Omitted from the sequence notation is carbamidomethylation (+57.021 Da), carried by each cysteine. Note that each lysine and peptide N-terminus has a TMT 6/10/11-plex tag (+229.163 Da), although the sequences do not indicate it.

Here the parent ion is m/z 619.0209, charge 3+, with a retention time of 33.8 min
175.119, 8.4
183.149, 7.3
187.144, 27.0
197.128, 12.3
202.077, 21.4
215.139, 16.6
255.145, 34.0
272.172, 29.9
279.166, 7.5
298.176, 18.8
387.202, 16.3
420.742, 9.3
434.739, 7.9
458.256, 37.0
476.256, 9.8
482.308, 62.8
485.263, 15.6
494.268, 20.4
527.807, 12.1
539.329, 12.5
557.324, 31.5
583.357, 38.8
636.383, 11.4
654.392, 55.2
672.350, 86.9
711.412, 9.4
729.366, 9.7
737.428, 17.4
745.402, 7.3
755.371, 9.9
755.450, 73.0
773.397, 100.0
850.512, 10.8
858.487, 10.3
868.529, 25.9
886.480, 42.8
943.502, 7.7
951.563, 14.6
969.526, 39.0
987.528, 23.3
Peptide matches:
1) NNVDTLTLTATPIPR: near certain
Calculated mass: 1854.0414 Da
Stretches of unproven order: N1-N2, L8-T9, P12-I13
Peak assignments: 773.397 -> b5, 672.350 -> b4, 482.308 -> y4, 654.392 -> y6, 886.480 -> b6, 969.526 -> b7-H2O, 583.357 -> y5, 458.256 -> b2, 255.145 -> y2-NH3, 557.324 -> b3, 272.172 -> y2, 187.144 -> internal-TL-CO, 868.529 -> y8, 987.528 -> b7, 737.428 -> y7-H2O, 215.139 -> internal-TL, 951.563 -> y9-H2O, 197.128 -> internal-TL-H2O, 636.383 -> y6-H2O, 850.512 -> y8-H2O, 858.487 -> a6, 175.119 -> y1, 745.402 -> a5

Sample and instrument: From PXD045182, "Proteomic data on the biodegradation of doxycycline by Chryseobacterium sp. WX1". The sample was obtained from Chryseobacterium sp. P567. The sample: strain: WX1; material: cells; time: 24 h; medium: doxycycline degradation medium. Proteolytic enzyme: trypsin. Instrument and fragmentation method: Orbitrap Exploris 480, HCD.